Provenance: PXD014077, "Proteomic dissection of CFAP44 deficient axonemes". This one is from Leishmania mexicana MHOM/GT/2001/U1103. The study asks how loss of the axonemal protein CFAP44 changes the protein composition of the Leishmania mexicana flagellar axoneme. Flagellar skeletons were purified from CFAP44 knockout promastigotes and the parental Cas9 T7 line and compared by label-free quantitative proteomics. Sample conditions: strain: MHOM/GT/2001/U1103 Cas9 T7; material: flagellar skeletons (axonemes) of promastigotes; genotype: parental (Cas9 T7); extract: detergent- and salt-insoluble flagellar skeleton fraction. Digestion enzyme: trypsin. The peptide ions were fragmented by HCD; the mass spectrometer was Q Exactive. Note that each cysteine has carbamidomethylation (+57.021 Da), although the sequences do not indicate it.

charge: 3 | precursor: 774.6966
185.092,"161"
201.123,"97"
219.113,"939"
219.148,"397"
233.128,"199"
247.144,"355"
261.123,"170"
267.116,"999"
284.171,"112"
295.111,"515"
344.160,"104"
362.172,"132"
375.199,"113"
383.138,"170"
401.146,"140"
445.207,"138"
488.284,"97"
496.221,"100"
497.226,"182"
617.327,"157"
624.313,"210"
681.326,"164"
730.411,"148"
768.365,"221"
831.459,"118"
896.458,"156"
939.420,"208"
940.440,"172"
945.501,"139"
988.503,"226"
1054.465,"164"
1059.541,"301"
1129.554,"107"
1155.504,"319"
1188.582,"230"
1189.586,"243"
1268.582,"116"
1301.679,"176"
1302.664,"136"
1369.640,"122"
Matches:
  YMLPSPYTTLTDGNSGPGGEHK (confidence 0.90)
Mass error: +2.0 ppm
Matched intensity: 39%
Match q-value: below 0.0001
Protein's organism: Leishmania mexicana
Measured neutral mass: 2321.068 Da
Assigned peaks: 267.116 (a2), 284.171 (y2), 295.111 (b2), 344.160 (internal PYT-H2O), 362.172 (internal PYT), 445.207 (internal PSPY), 624.313 (y6), 681.326 (y7), 768.365 (y8), 939.420 (y10), 1054.465 (y11), 1155.504 (y12), 1268.582 (y13), 1369.640 (y14)